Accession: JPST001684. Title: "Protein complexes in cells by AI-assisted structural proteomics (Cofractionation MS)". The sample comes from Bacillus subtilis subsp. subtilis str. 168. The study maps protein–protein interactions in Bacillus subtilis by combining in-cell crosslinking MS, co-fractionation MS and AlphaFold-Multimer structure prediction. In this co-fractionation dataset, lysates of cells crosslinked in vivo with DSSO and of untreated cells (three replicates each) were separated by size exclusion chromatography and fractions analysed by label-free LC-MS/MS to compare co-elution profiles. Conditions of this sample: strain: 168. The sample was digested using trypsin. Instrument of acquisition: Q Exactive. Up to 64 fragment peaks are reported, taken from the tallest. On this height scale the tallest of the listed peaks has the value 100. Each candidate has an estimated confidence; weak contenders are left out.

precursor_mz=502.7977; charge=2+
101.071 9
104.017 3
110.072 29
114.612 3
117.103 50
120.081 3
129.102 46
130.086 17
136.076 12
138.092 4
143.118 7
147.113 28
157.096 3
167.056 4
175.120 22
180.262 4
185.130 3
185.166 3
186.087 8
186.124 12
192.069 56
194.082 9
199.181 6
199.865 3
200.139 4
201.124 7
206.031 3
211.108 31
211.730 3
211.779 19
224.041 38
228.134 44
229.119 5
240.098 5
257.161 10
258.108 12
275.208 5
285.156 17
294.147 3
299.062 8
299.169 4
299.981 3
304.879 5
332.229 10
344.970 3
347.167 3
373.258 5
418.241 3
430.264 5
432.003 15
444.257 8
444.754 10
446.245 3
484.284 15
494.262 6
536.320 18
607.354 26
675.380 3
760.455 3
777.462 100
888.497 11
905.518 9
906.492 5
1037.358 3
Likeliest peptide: VQGLAGFGKK (prob. 99%)
Error: -0.6 ppm; Share of listed intensity explained: 51%; Bond coverage: 8 of 9; From protein: DNA polymerase/3'-5' exonuclease PolX (polX, P94544); Protein positions: 125-134; Species: Bacillus subtilis; Residues whose order the peaks leave open: G6-F7
Fragment matches: 101.071 [imm(Q)], 120.081 [imm(F)], 129.102 [y1-H2O], 130.086 [y1-NH3], 147.113 [y1], 185.130 [internal-LA], 186.087 [internal-QG], 186.124 [internal-GK], 200.139 [a2], 211.108 [b2-NH3], 228.134 [b2], 257.161 [a3], 275.208 [y2], 285.156 [b3], 299.169 [internal-QGL], 332.229 [y3], 444.754 [y9-NH3++], 536.320 [y5], 607.354 [y6], 777.462 [y8], 888.497 [y9-NH3], 905.518 [y9]